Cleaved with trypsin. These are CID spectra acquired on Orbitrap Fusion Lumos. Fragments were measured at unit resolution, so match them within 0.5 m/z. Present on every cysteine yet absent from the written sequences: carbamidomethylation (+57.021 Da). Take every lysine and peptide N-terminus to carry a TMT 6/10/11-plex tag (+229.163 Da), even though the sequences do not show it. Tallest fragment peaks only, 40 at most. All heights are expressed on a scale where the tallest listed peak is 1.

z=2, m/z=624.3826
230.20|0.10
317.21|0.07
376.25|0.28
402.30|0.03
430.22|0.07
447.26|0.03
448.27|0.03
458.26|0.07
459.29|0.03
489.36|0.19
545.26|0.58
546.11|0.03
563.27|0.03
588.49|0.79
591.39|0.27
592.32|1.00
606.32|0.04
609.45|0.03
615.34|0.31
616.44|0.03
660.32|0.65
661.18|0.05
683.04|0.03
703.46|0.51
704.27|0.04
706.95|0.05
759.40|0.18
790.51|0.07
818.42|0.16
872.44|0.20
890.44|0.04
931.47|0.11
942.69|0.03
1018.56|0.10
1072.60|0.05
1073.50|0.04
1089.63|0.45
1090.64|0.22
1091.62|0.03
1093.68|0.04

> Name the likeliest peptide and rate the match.
SIDDVIK, 0.99

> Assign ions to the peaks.
588.49  y3
660.32  b4
545.26  b3
703.46  y4
615.34  p-H2O++
376.25  y1
872.44  b6
489.36  y2
759.40  b5
818.42  y5
931.47  y6
430.22  b2
317.21  b1
661.18  b4 iso1
704.27  y4 iso1
402.30  a2
546.11  b3 iso1

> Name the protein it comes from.
Aldehyde dehydrogenase 1A1 (Aldh1a1, P51647), residues 413 to 419.